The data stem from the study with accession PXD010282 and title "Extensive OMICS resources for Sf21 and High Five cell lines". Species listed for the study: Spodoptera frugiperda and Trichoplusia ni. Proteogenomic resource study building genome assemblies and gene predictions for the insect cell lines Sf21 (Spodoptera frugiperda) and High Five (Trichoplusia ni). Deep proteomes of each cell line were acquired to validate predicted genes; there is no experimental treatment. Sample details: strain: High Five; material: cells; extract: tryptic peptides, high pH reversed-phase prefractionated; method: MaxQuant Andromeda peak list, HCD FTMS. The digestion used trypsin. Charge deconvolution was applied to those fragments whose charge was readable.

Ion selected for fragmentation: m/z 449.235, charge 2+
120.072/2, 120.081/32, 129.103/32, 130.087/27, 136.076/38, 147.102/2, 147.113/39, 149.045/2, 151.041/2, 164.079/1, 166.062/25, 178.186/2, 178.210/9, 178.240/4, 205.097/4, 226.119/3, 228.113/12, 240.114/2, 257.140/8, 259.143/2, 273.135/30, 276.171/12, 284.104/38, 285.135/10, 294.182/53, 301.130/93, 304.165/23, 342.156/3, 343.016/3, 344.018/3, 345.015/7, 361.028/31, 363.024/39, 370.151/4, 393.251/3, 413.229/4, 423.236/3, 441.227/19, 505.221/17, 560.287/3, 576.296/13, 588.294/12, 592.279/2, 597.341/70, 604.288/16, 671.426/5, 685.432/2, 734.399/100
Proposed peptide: YHFGVFK
Posterior probability: 98%
Could also be: none
Molecular formula: C46H60N10O9; Calculated monoisotopic mass: 896.4545 Da; Matched intensity: 74%; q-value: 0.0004; Precursor neutral mass: 896.455 Da; Termini: one end was not made by the enzyme
Fragment matches:
734.399 → y6
301.130 → b2
597.341 → y5
294.182 → y2
147.113 → y1
136.076 → Imm-Y
129.103 → y1-H2O
120.081 → Imm-F
273.135 → a2
130.087 → y1-NH3
304.165 → FGV internal
441.227 → HFGV internal
505.221 → b4
604.288 → b5
576.296 → a5
276.171 → y2-H2O
285.135 → HF internal
257.140 → HF-CO internal
205.097 → FG internal
342.156 → HFG internal
393.251 → y3